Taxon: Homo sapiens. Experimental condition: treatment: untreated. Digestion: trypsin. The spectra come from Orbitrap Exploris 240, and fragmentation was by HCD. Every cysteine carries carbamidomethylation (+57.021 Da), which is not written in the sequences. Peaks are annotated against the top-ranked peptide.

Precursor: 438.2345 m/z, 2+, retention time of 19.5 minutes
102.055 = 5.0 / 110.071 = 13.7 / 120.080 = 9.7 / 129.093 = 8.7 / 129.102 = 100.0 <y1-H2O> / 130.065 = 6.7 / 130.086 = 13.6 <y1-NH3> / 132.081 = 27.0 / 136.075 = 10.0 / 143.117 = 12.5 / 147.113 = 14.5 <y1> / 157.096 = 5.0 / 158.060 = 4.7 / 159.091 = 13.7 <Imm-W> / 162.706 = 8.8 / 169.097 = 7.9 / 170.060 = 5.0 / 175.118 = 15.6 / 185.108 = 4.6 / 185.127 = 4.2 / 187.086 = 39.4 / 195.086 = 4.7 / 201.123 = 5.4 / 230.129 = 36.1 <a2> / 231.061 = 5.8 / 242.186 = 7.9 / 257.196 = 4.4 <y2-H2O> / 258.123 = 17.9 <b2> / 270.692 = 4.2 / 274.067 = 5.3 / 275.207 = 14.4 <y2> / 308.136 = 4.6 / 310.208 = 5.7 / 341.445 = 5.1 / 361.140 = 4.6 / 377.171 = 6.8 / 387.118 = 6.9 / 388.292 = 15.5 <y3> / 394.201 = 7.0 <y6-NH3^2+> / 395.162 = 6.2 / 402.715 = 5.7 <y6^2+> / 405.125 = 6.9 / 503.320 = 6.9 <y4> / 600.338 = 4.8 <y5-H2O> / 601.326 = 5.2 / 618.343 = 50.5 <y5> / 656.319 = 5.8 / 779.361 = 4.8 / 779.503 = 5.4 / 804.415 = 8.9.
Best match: AWDDLKK
Match confidence: 99%
Modifications: none | Formula: C40H62N10O12 | Monoisotopic mass: 874.4549 Da | Intensity explained: 51% | Bonds covered: 6 of 6 | Source protein: F-box only protein 3 (FBXO3, Q9UK99) | Order not shown by the fragments: none